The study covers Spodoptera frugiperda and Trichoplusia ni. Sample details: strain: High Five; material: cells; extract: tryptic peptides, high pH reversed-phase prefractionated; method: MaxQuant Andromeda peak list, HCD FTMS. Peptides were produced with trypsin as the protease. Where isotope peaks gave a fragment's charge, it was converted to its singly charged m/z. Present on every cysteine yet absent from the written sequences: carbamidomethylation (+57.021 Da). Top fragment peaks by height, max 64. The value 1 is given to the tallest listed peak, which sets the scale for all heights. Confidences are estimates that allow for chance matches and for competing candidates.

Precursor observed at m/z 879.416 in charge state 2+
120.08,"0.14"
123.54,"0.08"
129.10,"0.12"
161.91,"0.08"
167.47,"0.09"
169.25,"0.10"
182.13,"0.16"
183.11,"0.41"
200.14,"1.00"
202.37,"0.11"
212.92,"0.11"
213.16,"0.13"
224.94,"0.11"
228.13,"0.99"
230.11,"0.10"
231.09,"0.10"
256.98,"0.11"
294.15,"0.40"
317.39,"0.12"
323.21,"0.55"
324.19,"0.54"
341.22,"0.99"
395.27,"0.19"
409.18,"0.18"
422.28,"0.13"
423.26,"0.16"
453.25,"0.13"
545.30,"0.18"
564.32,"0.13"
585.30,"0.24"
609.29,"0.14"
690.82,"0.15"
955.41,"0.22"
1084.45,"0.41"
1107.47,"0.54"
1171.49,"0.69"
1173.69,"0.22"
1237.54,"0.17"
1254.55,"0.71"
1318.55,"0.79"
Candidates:
1. QVLVFSEGSSDSIDM[Oxidation]K	99%
Calculated mass: 1756.8189 Da; Share of listed intensity explained: 70%; Bond coverage: 8 of 15
Assignments: 120.08 immonium F; 129.10 y1-18; 200.14 a2; 213.16 internal VL; 228.13 b2; 294.15 y2; 323.21 b3-18; 324.19 b3-17; 341.22 b3; 409.18 y3; 422.28 b4-18; 423.26 b4-17; 545.30 y5-64; 609.29 y5; 955.41 y9; 1084.45 y10; 1107.47 y11-64; 1254.55 y12-64; 1318.55 y12